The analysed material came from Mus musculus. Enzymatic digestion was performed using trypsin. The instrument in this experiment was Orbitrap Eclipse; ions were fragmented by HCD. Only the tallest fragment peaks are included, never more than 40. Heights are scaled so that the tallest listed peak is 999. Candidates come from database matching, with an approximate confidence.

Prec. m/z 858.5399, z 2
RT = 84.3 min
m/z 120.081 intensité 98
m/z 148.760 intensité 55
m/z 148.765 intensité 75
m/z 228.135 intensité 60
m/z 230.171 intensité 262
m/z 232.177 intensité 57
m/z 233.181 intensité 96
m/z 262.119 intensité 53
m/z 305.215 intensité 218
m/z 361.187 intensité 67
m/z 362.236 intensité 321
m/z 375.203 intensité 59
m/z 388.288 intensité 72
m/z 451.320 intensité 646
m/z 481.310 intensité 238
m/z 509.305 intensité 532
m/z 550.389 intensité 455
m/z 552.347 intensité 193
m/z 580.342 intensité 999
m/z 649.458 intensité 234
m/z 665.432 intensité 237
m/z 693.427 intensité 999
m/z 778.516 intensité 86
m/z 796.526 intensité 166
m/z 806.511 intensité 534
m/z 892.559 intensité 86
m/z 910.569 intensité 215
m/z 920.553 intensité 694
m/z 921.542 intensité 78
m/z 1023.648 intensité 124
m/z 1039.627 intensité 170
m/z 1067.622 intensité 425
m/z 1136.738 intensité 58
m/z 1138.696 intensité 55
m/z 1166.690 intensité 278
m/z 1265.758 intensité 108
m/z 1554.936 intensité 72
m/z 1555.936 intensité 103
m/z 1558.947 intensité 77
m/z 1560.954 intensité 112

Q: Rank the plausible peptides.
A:
  [TMTpro]-GFALLNFVVK[TMTpro] | 0.99

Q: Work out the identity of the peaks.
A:
120.081 → F immonium
228.135 → int(LN)
262.119 → int(NF)
305.215 → intact tag
361.187 → int(NFV)
362.236 → b1
375.203 → int(LNF)
451.320 → y1
481.310 → a2
509.305 → b2
550.389 → y2
552.347 → a3
580.342 → b3
649.458 → y3
665.432 → a4
693.427 → b4
778.516 → y4-H2O
796.526 → y4
806.511 → b5
892.559 → a6
910.569 → y5
920.553 → b6
1023.648 → y6
1039.627 → a7
1067.622 → b7
1136.738 → y7
1138.696 → a8
1166.690 → b8
1265.758 → b9

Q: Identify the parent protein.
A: Procollagen-lysine,2-oxoglutarate 5-dioxygenase 2 (Plod2, Q9R0B9), residues 645 to 654.

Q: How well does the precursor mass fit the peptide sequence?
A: We calculate m/z 858.5388, so the error is +1.2 ppm.